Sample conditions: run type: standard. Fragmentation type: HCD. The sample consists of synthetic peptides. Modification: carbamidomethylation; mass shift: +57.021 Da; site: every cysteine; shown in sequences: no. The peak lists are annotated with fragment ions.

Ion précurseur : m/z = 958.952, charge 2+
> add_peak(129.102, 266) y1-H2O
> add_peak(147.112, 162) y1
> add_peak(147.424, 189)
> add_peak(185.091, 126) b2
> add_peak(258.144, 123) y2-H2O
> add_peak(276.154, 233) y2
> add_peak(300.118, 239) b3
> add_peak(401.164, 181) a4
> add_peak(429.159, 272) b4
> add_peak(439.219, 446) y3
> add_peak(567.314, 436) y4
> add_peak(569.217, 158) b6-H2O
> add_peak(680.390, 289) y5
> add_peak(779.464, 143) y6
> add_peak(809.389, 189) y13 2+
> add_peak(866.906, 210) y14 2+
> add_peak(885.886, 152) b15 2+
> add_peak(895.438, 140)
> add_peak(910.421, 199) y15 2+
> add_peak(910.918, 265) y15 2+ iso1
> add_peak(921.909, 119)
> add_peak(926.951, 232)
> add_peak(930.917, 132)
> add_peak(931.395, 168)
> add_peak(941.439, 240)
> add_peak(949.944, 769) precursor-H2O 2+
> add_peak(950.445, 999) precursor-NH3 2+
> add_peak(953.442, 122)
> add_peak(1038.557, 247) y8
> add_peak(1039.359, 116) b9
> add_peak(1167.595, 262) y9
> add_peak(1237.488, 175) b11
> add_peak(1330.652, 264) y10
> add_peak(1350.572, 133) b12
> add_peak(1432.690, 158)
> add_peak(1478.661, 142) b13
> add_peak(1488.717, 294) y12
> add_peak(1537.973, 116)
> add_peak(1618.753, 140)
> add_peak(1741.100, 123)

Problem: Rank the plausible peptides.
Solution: {"PSDEGTYECVVLKYEK": "99%"}

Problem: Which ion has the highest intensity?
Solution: The peak at m/z 950.445 comes from precursor-NH3 2+, that is, the whole peptide after loss of ammonia.

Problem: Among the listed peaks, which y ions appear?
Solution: y1, y2, y3, y4, y5, y6, y8, y9, y10, y12, y13, y14 and y15.

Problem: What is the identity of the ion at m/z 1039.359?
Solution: m/z: 1039.359 | Ion: b9 | Description: the first 9 residues (PSDEGTYEC), charge 1+

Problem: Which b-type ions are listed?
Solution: b2, b3, b4, b9, b11, b12, b13 and b15.